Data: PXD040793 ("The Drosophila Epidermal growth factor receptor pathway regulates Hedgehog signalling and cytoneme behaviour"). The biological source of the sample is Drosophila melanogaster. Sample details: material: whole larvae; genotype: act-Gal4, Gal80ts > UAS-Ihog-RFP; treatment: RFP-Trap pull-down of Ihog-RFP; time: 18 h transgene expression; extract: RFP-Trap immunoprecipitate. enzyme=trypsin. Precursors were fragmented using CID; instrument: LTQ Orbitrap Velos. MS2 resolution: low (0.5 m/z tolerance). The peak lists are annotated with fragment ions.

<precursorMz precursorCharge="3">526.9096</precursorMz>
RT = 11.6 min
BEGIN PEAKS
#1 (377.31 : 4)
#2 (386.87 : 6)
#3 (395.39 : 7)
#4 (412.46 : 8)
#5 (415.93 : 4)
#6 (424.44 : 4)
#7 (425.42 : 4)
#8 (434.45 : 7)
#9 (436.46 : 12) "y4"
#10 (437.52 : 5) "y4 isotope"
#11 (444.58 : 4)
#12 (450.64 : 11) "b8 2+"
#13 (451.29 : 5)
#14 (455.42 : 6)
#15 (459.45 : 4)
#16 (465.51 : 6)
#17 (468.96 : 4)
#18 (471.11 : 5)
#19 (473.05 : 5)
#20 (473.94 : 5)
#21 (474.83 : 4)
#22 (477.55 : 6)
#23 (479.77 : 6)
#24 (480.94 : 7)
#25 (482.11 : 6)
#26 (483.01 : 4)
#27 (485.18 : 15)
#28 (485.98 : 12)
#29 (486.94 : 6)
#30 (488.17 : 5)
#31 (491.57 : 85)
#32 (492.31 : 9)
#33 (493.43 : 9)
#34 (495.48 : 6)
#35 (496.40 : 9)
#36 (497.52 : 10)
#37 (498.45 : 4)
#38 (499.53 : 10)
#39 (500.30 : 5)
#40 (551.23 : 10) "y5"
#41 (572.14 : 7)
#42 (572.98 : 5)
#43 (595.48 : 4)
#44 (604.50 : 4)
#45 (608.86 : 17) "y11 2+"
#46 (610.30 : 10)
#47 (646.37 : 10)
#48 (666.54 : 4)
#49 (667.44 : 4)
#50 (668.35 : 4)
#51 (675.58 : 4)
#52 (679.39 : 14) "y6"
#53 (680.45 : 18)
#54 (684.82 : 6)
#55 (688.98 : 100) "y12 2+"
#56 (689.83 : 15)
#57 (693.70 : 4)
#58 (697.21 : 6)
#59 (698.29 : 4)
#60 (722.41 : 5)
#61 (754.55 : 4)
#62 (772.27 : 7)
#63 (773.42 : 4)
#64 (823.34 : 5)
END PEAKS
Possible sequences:
  AMC[Carbamidomethyl]RPGVQQDSSSR - 99%
Calculated monoisotopic mass: 1577.7039 Da | Mass error: +2.0 ppm | Backbone bonds with an ion: 5 of 13 | Order taken from the database: A1-M2, R4-Q8, S11-R14